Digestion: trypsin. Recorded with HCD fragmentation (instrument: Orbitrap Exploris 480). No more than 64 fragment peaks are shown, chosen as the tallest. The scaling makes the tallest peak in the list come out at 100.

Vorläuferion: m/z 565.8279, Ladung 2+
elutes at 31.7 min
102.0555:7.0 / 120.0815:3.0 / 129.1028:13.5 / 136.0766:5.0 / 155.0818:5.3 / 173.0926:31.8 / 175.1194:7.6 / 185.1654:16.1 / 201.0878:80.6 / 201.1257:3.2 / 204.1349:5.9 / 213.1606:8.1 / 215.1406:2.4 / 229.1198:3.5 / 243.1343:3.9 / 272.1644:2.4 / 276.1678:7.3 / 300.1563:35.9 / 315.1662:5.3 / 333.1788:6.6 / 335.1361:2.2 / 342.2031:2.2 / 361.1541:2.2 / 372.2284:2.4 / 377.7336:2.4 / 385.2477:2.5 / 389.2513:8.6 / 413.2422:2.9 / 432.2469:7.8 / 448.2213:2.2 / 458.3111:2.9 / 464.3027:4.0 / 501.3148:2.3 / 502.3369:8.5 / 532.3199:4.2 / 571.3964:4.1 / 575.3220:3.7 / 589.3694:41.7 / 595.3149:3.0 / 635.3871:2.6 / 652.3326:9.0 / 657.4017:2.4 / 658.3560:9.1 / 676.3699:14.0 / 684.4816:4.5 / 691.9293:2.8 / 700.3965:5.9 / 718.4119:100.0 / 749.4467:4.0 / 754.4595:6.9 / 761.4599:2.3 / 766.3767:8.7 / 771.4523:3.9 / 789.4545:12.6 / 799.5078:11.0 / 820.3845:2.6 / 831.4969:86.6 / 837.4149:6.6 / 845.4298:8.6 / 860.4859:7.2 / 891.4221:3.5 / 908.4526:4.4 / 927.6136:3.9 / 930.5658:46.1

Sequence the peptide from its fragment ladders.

A neutral mass of 1129.641 Da follows from the precursor at m/z 565.8279 with charge 2+.

y ladder, read from the C-terminal end, beginning with water plus a proton (19.018):
y1 175.1194: +156.1016 = R
y2 276.1678: +101.0484 = T
y3 389.2513: +113.0835 = L/I
y4 502.3369: +113.0856 = L/I
y5 589.3694: +87.0325 = S
y6 718.4119: +129.0425 = E
y7 831.4969: +113.0850 = L/I
y8 930.5658: +99.0689 = V
How far from the last y ion to MH+? 200.08 = a gap that fits A + E (order open)

b-ion ladder, read starting at the N-terminus, from a single proton (1.007):
b2 201.0878: +200.0805 = a gap that fits A + E, or C + P (order open)
b3 300.1563: +99.0685 = V
b4 413.2422: +113.0859 = L/I

Together the steps give {200.0805}VLESLLTR, with each open stretch written as its mass. I and L are not distinguished.

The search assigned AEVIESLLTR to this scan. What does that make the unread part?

200.0805 = AE (calculated 200.080)
Calculated mass 1129.634 Da; observed 1129.641 Da.

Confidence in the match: almost certain, 99%
Peak assignments:
m/z 718.4119: y6
m/z 831.4969: y7
m/z 201.0878: b2
m/z 930.5658: y8
m/z 589.3694: y5
m/z 300.1563: b3
m/z 173.0926: a2
m/z 185.1654: int. VI-CO
m/z 389.2513: y3
m/z 502.3369: y4
m/z 213.1606: int. VI
m/z 175.1194: y1
m/z 276.1678: y2
m/z 102.0555: imm(E)
m/z 700.3965: y6-H2O
m/z 243.1343: int. IE
m/z 229.1198: int. EV
m/z 201.1257: int. SL
m/z 413.2422: b4
m/z 385.2477: a4
m/z 372.2284: y3-NH3
m/z 215.1406: int. LT
m/z 272.1644: a3
m/z 342.2031: int. EVI
Probable second peptide in the scan: KGFLETLAANGYVEGK [z=3] - y2 204.1349, y3 333.1788, y4 432.2469, b5 575.3220, y5 595.3149, y6 652.3326, b6 676.3699, y7 766.3767, b7 789.4545, y8 837.4149, b8 860.4859, y9 908.4526